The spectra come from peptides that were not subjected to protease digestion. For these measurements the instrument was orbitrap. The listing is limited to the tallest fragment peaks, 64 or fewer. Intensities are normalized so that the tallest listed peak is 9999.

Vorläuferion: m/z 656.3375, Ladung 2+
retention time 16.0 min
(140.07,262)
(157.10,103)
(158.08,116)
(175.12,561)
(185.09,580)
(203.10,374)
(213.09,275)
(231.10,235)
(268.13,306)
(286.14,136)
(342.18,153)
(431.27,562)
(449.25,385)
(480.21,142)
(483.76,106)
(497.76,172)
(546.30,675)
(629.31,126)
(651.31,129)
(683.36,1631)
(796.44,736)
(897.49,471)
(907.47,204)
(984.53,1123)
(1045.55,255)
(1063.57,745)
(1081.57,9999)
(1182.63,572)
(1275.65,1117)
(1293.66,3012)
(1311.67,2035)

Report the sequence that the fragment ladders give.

Converting the precursor at m/z 656.3375 (2+) to neutral mass gives 1310.660 Da.

y series, read from the C-terminus, starting from water plus a proton (19.018):
y1 175.12: +156.10 = R
y3 431.27: +256.15 = possibly K + Q
y4 546.30: +115.03 = D
y5 683.36: +137.06 = H
y6 796.44: +113.08 = L/I
y7 897.49: +101.05 = T
y8 984.53: +87.04 = S
y9 1081.57: +97.04 = P
y10 1182.63: +101.06 = T
What is left from the last y ion to MH+: 129.04 = E

Beginning at a proton (1.007), read the b ions from the N-terminus:
b2 231.10: +230.09 = possibly E + T, or M + V
b(n) 629.31: +398.21 = unidentified residues

Together the steps give ETPSTLHD<256.15>R, with each open stretch written as its mass. L stands for leucine or isoleucine, which have the same mass.

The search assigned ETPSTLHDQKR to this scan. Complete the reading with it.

256.15 Da is QK, whose residues add up to 256.154.
Calculated mass 1310.658 Da; observed 1310.660 Da.

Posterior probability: 99%
Peak identities: 1081.57 [y(9)] | 1311.67 [precursor] | 683.36 [y(5)] | 984.53 [y(8)] | 1063.57 [y(9)-H2O] | 796.44 [y(6)] | 546.30 [y(4)] | 185.09 [int. PS] | 1182.63 [y(10)] | 431.27 [y(3)] | 175.12 [y(1)] | 897.49 [y(7)] | 449.25 [y(7) 2+] | 203.10 [a(2)] | 268.13 [int. TPS-H2O] | 213.09 [b(2)-H2O] | 231.10 [b(2)] | 342.18 [y(5) 2+] | 286.14 [int. TPS] | 651.31 [int. PSTLHD] | 629.31 [b(6)] | 483.76 [y(8)-H2O 2+] | 157.10 [int. PS-CO]